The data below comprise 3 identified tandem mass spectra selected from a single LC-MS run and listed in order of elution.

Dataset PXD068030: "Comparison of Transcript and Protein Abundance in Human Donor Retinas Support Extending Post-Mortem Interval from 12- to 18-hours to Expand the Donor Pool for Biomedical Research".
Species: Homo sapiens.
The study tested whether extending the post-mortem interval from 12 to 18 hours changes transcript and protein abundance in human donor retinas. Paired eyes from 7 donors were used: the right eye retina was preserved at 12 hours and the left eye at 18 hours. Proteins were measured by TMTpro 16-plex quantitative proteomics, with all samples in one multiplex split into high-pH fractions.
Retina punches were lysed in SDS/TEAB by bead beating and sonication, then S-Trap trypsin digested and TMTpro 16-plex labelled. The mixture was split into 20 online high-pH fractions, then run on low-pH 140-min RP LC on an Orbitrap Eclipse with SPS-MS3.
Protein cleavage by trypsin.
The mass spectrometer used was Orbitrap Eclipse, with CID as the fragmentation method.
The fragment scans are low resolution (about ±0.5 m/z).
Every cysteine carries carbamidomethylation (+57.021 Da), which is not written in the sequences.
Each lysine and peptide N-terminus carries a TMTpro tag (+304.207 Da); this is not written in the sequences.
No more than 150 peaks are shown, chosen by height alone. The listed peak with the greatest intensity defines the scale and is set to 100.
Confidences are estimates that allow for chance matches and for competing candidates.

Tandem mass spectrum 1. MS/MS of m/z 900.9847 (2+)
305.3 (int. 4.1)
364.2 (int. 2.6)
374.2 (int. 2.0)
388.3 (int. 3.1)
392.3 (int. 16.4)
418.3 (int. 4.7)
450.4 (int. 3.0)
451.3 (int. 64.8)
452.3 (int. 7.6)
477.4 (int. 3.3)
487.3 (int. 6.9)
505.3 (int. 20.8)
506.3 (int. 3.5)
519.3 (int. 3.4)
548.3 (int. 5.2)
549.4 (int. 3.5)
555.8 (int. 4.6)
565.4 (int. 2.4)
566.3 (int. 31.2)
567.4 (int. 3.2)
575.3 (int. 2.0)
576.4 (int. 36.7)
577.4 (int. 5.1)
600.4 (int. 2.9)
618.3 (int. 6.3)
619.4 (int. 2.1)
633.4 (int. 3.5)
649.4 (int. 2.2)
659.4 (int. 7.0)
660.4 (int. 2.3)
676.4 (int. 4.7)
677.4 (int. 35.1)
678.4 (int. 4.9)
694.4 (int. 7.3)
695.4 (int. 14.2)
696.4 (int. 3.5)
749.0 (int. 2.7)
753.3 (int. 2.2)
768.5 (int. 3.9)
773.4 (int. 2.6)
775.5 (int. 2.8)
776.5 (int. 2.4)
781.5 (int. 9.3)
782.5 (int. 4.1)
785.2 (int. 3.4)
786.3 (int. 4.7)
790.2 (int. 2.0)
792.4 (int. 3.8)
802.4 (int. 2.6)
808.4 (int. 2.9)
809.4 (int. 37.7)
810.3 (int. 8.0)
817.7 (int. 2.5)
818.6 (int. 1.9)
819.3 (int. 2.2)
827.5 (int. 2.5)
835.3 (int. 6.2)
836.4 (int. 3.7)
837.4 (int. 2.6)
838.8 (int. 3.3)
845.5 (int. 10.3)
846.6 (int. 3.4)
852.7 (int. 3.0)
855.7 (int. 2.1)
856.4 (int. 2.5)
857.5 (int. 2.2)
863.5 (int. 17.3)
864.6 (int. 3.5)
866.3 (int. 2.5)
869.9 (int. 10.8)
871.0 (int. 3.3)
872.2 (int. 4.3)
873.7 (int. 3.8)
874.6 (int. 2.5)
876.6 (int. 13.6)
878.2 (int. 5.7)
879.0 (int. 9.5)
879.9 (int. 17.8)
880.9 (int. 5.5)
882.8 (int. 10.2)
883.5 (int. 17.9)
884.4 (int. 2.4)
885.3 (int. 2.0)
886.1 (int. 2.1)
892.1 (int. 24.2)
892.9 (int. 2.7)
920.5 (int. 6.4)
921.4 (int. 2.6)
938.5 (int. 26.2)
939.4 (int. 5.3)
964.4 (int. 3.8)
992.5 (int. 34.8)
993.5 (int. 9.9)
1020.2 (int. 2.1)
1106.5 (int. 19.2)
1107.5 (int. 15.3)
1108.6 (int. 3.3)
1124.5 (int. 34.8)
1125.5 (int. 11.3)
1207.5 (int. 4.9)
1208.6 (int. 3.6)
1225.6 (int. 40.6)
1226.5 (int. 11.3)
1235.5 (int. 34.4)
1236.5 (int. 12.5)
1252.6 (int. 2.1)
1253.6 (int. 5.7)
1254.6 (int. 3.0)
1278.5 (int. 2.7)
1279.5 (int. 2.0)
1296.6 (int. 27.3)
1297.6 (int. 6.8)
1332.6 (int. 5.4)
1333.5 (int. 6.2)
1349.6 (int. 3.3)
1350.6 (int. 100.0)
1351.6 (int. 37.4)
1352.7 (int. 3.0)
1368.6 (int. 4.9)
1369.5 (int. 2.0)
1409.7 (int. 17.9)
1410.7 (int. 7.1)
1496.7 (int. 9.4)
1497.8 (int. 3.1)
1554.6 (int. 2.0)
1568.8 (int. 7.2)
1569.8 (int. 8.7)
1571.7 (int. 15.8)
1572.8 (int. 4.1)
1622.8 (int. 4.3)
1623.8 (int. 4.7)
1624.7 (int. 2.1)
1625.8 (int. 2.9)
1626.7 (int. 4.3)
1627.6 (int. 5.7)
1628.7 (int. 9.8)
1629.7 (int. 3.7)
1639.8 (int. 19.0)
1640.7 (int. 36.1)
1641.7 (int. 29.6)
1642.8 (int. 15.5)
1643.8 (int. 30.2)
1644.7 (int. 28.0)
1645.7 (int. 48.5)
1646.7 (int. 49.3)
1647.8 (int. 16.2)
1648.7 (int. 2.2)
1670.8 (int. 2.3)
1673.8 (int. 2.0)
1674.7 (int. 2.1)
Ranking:
- SLATWENEN[Deamidated]K - 99%
Annotation: {"364.2": "a1+", "392.3": "b1+", "451.3": "y1+", "452.3": "y1+ isotope", "487.3": "b2-H2O+", "505.3": "b2+", "506.3": "b2+ isotope", "566.3": "y2+", "567.4": "y2+ isotope", "576.4": "b3+", "577.4": "b3+ isotope", "649.4": "a4+", "659.4": "b4-H2O+", "677.4": "b4+", "695.4": "y3+", "696.4": "y3+ isotope", "809.4": "y4+", "810.3": "y4+ isotope", "845.5": "b5-H2O+", "846.6": "b5-H2O+ isotope", "863.5": "b5+", "864.6": "b5+ isotope", "892.1": "parent-H2O++", "920.5": "y5-H2O+", "938.5": "y5+", "939.4": "y5+ isotope", "992.5": "b6+", "993.5": "b6+ isotope", "1106.5": "b7+", "1124.5": "y6+", "1125.5": "y6+ isotope", "1225.6": "y7+", "1226.5": "y7+ isotope", "1235.5": "b8+", "1236.5": "b8+ isotope", "1296.6": "y8+", "1297.6": "y8+ isotope", "1332.6": "b9-H2O+", "1333.5": "b9-NH3+", "1350.6": "b9+", "1351.6": "b9+ isotope", "1409.7": "y9+", "1410.7": "y9+ isotope"}

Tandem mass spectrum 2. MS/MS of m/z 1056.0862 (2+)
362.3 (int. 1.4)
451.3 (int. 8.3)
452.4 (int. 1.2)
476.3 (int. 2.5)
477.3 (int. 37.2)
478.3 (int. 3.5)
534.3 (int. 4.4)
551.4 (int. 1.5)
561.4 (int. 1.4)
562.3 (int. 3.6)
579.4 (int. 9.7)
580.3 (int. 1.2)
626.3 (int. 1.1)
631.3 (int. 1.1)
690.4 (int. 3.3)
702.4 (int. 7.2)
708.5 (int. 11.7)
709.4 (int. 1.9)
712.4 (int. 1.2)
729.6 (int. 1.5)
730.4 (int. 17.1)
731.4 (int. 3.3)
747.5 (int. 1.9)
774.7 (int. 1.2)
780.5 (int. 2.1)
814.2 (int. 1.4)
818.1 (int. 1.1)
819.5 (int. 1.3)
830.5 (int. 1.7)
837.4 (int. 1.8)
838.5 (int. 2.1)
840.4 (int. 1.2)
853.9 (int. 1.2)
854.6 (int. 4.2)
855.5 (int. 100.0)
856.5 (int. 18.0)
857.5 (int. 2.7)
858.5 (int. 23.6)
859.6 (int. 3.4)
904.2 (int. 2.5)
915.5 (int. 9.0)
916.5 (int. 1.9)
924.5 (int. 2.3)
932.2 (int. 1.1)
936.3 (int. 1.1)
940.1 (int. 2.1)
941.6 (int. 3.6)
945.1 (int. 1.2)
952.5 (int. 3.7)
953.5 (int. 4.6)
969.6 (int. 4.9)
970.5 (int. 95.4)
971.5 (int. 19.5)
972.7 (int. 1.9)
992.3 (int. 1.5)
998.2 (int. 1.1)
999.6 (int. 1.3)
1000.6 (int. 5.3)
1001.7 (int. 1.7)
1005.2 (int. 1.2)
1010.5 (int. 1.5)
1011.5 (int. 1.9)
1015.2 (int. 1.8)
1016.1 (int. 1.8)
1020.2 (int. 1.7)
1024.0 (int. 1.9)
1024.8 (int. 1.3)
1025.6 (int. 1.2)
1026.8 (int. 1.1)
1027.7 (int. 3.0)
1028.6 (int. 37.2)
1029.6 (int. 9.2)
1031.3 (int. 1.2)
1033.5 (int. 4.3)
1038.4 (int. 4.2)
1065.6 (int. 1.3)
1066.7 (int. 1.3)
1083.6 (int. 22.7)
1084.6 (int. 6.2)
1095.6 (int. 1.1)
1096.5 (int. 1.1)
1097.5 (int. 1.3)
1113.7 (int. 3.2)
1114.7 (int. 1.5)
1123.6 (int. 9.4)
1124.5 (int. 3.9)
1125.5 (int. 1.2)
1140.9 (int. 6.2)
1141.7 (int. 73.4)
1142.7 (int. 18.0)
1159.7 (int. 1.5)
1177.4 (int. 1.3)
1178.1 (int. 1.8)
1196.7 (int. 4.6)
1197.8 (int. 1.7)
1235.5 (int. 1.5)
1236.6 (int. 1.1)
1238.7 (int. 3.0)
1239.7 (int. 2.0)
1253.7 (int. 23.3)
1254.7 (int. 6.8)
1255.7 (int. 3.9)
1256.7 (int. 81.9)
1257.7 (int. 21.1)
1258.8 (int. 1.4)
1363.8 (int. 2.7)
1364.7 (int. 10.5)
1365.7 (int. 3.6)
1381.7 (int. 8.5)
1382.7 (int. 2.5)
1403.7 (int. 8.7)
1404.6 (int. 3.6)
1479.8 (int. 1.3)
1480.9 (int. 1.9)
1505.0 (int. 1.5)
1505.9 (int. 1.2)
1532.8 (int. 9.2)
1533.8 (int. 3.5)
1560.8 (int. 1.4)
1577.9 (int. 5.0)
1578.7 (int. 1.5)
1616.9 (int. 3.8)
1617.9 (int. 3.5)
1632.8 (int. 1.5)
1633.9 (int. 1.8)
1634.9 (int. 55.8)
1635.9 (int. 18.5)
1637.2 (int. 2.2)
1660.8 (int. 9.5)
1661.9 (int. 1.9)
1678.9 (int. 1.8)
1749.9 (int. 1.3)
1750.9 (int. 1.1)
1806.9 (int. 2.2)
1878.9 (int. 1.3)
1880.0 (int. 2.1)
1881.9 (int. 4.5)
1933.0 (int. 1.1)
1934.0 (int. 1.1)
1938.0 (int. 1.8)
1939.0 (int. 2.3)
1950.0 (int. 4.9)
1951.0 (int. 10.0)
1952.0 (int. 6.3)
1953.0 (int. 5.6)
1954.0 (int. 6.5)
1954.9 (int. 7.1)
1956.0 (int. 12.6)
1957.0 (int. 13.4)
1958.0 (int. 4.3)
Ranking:
- GDGPVQGIIN[Deamidated]FEQK - 99%
Annotation: {"451.3": "y1+", "452.4": "y1+ isotope", "477.3": "b2+", "478.3": "b2+ isotope", "534.3": "b3+", "562.3": "y2-NH3+", "579.4": "y2+", "580.3": "y2+ isotope", "690.4": "y3-H2O+", "702.4": "a5+", "708.5": "y3+", "709.4": "y3+ isotope", "730.4": "b5+", "731.4": "b5+ isotope", "838.5": "y4-NH3+", "855.5": "y4+", "856.5": "y4+ isotope", "858.5": "b6+", "859.6": "b6+ isotope", "915.5": "b7+", "916.5": "b7+ isotope", "952.5": "y5-H2O+", "953.5": "y5-NH3+", "970.5": "y5+", "971.5": "y5+ isotope", "1000.6": "a8+", "1028.6": "b8+", "1029.6": "b8+ isotope", "1083.6": "y6+", "1084.6": "y6+ isotope", "1113.7": "a9+", "1123.6": "b9-H2O+", "1124.5": "b9-H2O+ isotope", "1141.7": "b9+", "1142.7": "b9+ isotope", "1196.7": "y7+", "1197.8": "y7+ isotope", "1238.7": "b10-H2O+", "1253.7": "y8+", "1254.7": "y8+ isotope", "1256.7": "b10+", "1257.7": "b10+ isotope", "1363.8": "y9-H2O+", "1364.7": "y9-NH3+", "1365.7": "y9-NH3+ isotope", "1381.7": "y9+", "1382.7": "y9+ isotope", "1403.7": "b11+", "1404.6": "b11+ isotope", "1532.8": "b12+", "1533.8": "b12+ isotope", "1577.9": "y11+", "1578.7": "y11+ isotope", "1616.9": "y12-H2O+", "1634.9": "y12+", "1635.9": "y12+ isotope", "1660.8": "b13+", "1661.9": "b13+ isotope"}

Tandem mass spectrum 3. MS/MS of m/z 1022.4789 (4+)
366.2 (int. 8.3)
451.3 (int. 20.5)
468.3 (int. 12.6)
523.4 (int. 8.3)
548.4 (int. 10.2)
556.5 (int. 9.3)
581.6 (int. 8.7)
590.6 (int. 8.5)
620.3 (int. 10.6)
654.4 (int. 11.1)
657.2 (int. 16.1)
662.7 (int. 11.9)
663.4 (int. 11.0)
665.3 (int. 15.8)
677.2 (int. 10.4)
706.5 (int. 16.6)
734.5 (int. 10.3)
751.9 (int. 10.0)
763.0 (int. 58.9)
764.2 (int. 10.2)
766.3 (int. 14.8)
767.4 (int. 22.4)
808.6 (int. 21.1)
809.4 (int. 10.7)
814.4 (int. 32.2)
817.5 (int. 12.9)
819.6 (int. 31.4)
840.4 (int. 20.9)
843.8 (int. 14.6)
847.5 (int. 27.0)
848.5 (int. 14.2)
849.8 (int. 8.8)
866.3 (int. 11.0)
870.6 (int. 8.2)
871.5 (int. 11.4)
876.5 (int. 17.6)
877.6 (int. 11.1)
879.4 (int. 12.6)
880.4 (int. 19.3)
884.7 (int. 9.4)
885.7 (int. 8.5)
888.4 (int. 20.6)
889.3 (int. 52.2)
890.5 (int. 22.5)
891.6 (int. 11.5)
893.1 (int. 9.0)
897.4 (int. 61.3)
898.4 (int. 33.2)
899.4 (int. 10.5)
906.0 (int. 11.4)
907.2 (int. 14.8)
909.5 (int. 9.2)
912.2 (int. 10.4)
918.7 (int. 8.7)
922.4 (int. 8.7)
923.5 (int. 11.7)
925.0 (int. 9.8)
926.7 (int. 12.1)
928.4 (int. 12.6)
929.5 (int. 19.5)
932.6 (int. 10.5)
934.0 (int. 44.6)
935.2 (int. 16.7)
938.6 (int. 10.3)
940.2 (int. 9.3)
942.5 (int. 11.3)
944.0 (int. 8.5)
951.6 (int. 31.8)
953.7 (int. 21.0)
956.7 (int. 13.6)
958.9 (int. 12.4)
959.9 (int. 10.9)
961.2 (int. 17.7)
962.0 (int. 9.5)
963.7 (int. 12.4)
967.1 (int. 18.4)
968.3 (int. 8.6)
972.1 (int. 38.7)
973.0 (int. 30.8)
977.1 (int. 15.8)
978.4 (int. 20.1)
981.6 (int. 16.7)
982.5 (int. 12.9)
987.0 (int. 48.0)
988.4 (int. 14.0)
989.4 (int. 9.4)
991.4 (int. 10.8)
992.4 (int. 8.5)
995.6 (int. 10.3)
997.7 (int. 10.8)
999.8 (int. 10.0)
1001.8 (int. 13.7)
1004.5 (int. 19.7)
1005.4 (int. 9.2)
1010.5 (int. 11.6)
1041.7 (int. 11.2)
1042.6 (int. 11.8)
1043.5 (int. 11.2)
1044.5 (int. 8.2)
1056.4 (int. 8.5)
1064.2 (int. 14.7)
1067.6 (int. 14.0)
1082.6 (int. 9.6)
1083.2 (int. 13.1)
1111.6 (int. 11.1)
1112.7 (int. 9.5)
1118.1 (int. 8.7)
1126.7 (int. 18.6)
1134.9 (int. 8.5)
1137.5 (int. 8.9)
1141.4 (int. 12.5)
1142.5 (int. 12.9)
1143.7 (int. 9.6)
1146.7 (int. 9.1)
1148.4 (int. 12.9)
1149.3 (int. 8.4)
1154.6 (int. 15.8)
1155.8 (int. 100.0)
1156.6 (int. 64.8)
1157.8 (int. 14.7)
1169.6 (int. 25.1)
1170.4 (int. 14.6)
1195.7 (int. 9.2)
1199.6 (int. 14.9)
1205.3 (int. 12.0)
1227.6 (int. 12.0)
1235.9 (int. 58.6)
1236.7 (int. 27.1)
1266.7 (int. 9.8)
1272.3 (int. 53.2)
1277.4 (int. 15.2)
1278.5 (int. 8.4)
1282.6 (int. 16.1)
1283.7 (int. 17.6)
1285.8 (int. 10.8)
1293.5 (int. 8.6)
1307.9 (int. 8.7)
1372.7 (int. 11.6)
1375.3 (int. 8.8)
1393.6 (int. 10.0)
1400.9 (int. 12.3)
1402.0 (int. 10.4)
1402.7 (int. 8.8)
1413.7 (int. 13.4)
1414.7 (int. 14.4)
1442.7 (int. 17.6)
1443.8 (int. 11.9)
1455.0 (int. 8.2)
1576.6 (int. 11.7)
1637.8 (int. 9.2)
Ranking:
- DTVNLYTSSGCLCPPLNVNEEYIIMGYEDEER via the M+2 peak - 90%
Annotation: {"548.4": "y4+", "620.3": "b3+", "677.2": "y5+", "734.5": "b4+", "840.4": "y6+", "847.5": "b5+", "848.5": "b5+ isotope", "897.4": "y7+", "898.4": "y7+ isotope", "1010.5": "b6+ or y8-H2O+", "1111.6": "b7+", "1112.7": "b7+ isotope", "1141.4": "y9+", "1155.8": "y19++", "1235.9": "y20++", "1285.8": "b9+", "1400.9": "y23++"}